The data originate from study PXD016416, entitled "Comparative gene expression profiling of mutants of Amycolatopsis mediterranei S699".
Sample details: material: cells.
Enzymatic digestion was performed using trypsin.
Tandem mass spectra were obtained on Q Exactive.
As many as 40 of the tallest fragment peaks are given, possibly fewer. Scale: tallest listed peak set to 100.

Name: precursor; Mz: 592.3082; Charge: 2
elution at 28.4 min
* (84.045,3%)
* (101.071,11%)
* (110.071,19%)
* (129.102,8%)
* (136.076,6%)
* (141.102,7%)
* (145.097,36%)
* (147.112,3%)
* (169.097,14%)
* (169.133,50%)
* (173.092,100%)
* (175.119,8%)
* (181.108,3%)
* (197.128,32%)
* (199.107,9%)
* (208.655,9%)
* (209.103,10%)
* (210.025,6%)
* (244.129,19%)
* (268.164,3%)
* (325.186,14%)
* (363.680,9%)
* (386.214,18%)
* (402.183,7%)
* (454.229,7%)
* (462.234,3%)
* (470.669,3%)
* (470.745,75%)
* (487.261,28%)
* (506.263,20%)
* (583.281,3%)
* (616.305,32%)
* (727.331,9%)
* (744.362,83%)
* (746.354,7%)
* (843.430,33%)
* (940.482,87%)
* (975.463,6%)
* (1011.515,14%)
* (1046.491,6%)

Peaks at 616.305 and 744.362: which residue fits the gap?
Here the gap is 128.057, a match for glutamine (Q) with its residue mass of 128.059.

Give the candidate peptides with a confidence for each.
TAAPVQETPNR (prob. 99%)

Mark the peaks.
84.045: Imm-E-H2O, 101.071: Imm-Q, 141.102: int AP-CO, 145.097: a2, 169.097: int AP, 169.133: int PV-CO, 173.092: b2, 175.119: y1, 197.128: int PV, 199.107: int TP, 244.129: b3, 268.164: int APV, 325.186: int PVQ, 363.680: y6-H2O(2+), 386.214: y3, 454.229: int PVQE, 462.234: y8-NH3(2+), 470.745: y8(2+), 487.261: y4, 506.263: y9(2+), 616.305: y5, 727.331: y6-NH3, 744.362: y6, 843.430: y7, 940.482: y8, 1011.515: y9

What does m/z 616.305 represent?
The peak at m/z 616.305 is y5: the last 5 residues (ETPNR), charge 1+.

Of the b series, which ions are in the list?
b2 and b3.